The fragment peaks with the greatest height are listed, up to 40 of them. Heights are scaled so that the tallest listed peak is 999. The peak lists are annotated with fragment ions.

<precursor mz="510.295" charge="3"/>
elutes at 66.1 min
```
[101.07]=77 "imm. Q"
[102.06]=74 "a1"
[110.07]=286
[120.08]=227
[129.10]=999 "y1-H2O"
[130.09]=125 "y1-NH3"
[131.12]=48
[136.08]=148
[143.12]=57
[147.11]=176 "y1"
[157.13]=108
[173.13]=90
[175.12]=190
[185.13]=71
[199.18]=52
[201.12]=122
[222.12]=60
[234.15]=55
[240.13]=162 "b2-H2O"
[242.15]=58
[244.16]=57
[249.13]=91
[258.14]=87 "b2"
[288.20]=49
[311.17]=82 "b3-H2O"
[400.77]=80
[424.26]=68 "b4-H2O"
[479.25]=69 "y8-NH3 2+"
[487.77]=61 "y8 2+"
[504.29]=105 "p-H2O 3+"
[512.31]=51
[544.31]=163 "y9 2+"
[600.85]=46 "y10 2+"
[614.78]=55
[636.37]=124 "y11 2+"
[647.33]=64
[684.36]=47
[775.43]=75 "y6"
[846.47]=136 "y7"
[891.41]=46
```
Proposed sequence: EKAILQATLREEK (very strong)
PTMs: none; Calculated mass: 1527.8621 Da; Bonds covered: 7 of 12; Protein: Aminoacyl tRNA synthase complex-interacting multifunctional protein 1 (AIMP1, Q12904); Measured neutral mass: 1527.863 Da; Order taken from the database: E1-K2, T8-E12

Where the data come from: The analysed material came from Homo sapiens. Sample details: strain: primary erythroid progenitor (CFU-E) cells; material: whole cell lysate; clinical group: healthy donor; treatment: unstimulated, growth factor deprived; method: label-free LC-MS/MS, Q Exactive. Enzymatic digestion was performed using trypsin. The spectra were recorded with HCD fragmentation.